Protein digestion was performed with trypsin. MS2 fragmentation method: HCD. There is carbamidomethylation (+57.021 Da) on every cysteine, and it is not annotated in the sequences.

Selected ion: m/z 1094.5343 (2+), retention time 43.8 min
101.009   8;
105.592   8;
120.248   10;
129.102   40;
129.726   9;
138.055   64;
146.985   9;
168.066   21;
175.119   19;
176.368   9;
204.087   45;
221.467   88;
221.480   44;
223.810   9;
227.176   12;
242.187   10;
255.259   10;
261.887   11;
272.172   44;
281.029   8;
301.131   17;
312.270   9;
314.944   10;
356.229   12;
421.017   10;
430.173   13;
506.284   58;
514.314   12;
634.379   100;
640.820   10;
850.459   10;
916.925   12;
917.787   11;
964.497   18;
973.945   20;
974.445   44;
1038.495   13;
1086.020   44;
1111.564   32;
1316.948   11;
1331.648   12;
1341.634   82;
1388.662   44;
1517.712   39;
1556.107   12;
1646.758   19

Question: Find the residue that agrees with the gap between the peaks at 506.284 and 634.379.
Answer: Measured gap 128.095 versus residue mass 128.095: a match to lysine (K).

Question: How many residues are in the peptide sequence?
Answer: The peptide is 18 residues long.

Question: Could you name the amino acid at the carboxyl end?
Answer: R, that is, arginine.

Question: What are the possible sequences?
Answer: {"LKNWEEGGYFNTDKPHPR": "high"}

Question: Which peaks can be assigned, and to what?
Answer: 634.379 -> y5; 506.284 -> y4; 974.445 -> y16(2+) iso1; 1086.020 -> precursor-NH3(2+); 272.172 -> y2; 1388.662 -> y12; 1517.712 -> y13; 1111.564 -> y9; 973.945 -> y16(2+); 1646.758 -> y14; 175.119 -> y1; 964.497 -> y8; 301.131 -> int NW; 430.173 -> int NWE; 1331.648 -> y11; 916.925 -> y15(2+); 356.229 -> b3; 242.187 -> b2; 850.459 -> y7

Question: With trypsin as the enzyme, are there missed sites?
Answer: missed=1; after K2.